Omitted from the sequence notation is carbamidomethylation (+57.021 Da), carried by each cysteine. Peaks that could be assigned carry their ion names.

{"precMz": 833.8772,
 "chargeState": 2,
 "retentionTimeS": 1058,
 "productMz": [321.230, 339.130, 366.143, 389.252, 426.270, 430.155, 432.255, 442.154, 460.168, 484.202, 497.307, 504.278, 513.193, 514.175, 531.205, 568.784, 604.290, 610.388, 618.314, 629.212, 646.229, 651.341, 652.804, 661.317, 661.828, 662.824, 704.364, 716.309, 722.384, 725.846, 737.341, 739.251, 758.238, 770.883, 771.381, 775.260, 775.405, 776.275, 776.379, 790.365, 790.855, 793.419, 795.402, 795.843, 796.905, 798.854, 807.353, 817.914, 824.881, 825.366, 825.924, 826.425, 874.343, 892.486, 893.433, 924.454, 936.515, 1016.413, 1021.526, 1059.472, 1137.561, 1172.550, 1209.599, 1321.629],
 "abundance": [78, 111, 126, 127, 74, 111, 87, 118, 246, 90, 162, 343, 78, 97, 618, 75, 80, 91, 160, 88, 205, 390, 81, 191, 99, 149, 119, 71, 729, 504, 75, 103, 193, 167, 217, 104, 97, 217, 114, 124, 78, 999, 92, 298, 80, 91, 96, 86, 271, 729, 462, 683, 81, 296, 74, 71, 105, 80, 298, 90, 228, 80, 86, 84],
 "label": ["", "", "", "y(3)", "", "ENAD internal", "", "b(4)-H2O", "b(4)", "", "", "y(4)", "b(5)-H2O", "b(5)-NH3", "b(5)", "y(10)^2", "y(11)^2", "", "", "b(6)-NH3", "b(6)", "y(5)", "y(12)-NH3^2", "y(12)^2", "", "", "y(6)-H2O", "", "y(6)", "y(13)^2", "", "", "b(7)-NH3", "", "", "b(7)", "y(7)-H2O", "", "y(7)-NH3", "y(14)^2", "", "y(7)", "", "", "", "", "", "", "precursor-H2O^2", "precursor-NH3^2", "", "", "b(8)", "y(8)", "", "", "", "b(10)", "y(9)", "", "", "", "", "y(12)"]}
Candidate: SEENADEVAAFDNKK
How sure: high
Mods: none
Calculated mass: 1665.7482 Da
Precursor error: -5.0 ppm
Matched intensity: 62%
Bonds covered: 12 of 14
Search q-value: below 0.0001

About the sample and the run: This sample is of Flavobacterium sp. F52 origin. The sample: strain: DSM2064 (UW101); material: whole cells; medium: minimal A medium with xyloglucan. The digestion used trypsin. Instrument | Orbitrap Fusion.